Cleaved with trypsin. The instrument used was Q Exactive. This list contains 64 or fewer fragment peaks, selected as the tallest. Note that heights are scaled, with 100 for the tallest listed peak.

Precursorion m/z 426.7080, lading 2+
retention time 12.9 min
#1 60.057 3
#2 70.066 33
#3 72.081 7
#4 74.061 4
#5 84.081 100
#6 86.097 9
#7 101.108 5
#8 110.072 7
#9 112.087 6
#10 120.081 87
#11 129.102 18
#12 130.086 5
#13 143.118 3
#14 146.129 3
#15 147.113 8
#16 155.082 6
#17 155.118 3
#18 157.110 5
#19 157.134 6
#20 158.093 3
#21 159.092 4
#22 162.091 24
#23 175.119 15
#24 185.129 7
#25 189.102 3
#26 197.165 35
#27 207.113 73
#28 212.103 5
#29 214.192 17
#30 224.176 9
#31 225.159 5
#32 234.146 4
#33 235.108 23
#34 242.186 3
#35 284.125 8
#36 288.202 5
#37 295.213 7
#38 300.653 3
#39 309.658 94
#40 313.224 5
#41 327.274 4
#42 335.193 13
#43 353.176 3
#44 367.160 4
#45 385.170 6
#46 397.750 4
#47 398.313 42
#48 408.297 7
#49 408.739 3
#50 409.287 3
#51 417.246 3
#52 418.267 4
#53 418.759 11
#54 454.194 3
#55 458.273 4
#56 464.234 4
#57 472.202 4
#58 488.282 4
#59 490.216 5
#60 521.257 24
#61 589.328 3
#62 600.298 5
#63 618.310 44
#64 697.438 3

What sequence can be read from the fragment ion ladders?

With a charge of 2+, the precursor at m/z 426.7080 amounts to 851.401 Da as a neutral molecule.

y ions read from the C-terminal end; the starting point is water plus a proton (19.018):
y1 147.113: +128.095 = K
y2 234.146: +87.033 = S
y3 335.193: +101.047 = T
y4 464.234: +129.041 = E
y5 521.257: +57.023 = G
y6 618.310: +97.053 = P
MH+ - last y ion: 234.10 = a gap (could be A + Y, or F + S, or H + P, in either order)

From these steps alone: [234.10 Da]PGETSK.

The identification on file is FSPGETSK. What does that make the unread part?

FS weighs 234.100, for the gap of 234.10.
Calculated mass 851.402 Da; observed 851.401 Da.

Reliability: 0.99
Annotation: 84.081 immonium K-NH3, 309.658 y6++, 120.081 immonium F, 207.113 a2, 618.310 y6, 70.066 immonium P, 521.257 y5, 235.108 b2, 129.102 y1-H2O, 335.193 y3, 284.125 internal PGE, 147.113 y1, 385.170 internal PGET, 155.082 internal PG, 101.108 immonium K, 130.086 y1-NH3, 600.298 y6-H2O, 74.061 immonium T, 472.202 internal PGETS, 234.146 y2, 464.234 y4, 300.653 y6-H2O++, 353.176 y7++